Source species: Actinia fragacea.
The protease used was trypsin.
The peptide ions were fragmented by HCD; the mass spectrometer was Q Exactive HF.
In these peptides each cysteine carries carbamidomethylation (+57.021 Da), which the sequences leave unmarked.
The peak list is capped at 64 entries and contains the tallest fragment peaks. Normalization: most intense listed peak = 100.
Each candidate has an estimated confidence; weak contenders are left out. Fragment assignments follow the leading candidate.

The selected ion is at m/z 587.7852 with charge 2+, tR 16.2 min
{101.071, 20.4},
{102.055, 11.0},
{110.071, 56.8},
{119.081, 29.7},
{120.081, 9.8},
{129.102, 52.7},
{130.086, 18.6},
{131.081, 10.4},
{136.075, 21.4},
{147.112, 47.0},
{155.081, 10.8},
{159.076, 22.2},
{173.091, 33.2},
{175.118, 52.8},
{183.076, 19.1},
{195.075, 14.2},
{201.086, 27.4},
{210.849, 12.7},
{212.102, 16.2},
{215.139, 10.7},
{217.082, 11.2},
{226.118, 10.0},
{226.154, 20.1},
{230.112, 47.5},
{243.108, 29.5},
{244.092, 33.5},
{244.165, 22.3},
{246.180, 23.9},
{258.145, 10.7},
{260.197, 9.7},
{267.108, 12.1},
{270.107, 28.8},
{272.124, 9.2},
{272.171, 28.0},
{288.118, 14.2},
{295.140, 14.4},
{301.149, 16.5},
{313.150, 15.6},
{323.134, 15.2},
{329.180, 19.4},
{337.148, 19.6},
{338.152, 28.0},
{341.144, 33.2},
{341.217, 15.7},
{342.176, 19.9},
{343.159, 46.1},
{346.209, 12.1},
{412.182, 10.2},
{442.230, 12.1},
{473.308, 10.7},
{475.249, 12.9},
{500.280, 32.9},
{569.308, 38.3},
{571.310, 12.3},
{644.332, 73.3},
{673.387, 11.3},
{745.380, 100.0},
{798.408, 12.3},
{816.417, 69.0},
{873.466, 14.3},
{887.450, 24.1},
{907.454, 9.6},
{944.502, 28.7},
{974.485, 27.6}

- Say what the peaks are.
    175.118 y1 +R
  500.280 y4 +PID
  644.332 y6 +GS
  745.380 y7 +T
  816.417 y8 +A
  887.450 y9 +A
  974.485 y10 +S
  201.086 b2 +EA
  288.118 b3 +S
  798.408 y8-H2O
  183.076 b2-H2O
  270.107 b3-H2O
  341.144 b4-H2O
  412.182 b5-H2O
  102.055 a1
  173.091 a2
  212.102 int(ASA-H2O)
  230.112 int(ASA)
  301.149 int(ASAA)
  343.159 int(TGSP)

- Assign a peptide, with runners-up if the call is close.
  EASAATGSPIDR (confidence 99%)

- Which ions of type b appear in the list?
  b2 and b3.

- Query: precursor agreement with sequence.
  The m/z calculates to 587.7886, so the error is -5.7 ppm.